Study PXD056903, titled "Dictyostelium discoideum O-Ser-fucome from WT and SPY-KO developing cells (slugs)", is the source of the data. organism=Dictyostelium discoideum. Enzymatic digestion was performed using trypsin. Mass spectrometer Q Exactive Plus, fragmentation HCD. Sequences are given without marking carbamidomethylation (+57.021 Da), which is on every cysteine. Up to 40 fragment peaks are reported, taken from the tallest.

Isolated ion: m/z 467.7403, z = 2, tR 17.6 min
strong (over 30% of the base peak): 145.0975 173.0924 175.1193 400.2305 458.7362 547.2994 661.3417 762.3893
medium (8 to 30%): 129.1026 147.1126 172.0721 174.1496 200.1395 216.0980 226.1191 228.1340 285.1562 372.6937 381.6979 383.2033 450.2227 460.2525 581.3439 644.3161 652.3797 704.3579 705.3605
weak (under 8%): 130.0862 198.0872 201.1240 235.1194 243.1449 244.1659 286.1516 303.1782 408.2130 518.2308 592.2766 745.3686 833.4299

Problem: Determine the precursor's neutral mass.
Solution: 933.466 Da = 2 × (m/z − 1.00728).

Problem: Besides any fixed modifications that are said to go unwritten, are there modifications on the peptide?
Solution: No, none.

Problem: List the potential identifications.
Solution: TATNFPQR
How sure: near certain, 99%

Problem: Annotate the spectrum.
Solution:
* 145.0975 = a2
* 173.0924 = b2
* 175.1193 = y1
* 198.0872 = internal TN-18
* 216.0980 = internal TN
* 226.1191 = internal PQ
* 286.1516 = y2-17
* 303.1782 = y2
* 372.6937 = y6-18(2+)
* 381.6979 = y6(2+)
* 383.2033 = y3-17
* 400.2305 = y3
* 408.2130 = y7-18(2+)
* 458.7362 = precursor-18(2+)
* 518.2308 = b5-17
* 547.2994 = y4
* 644.3161 = y5-17
* 661.3417 = y5
* 745.3686 = y6-17
* 762.3893 = y6
* 833.4299 = y7

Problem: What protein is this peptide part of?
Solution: Large ribosomal subunit protein uL29 (rpl35, Q54J23), residues 113 to 120.